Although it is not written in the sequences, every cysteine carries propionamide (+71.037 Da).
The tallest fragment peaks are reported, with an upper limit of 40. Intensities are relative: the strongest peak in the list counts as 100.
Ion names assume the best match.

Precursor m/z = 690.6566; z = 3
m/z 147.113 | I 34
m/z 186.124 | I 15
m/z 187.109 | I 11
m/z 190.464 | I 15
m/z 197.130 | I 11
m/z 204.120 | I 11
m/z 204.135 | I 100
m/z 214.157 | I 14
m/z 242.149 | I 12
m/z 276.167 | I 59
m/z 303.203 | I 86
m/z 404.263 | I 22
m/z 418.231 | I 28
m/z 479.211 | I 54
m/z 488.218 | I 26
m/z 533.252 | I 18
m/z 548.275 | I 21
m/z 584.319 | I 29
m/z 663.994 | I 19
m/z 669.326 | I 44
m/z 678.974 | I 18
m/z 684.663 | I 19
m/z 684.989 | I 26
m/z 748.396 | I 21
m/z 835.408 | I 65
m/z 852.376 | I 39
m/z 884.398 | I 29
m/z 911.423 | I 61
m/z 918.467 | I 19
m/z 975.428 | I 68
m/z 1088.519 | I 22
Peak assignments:
mz,ion
147.11,y1
204.14,y2
303.20,y3
418.23,y4
533.25,y5
748.40,y7
835.41,y8
548.28,y10++
242.15,b2
584.32,b5
975.43,b8
488.22,b8++
1088.52,b9
186.12,y2-H2O
187.11,y2-NH3
911.42,b8-CH4SO
479.21,b8-H2O++
214.16,a2
669.33,parent-CH4SO+++
684.66,parent-H2O+++
684.99,parent-NH3+++
Candidates, best first: {"QLRADM[Oxidation]EDLM[Oxidation]SSKDDVGK": "high"}
PTMs: oxidation on M6 and oxidation on M10; Mass error: +3.6 ppm; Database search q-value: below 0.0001; Protein match: Myosin-10 (MYH10, P35580); Taxon: Homo sapiens; Neutral mass: 2068.948 Da

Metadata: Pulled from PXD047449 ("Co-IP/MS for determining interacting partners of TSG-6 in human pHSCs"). The specimen is from Homo sapiens. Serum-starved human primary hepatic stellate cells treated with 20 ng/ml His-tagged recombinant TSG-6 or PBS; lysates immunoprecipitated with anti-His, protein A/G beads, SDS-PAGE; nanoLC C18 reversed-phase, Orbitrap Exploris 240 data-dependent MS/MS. Conditions of this sample: material: primary hepatic stellate cells; treatment: vehicle (PBS); time: 2 h; extract: anti-His tag co-immunoprecipitation. The protease used was trypsin. The method of fragmentation was HCD.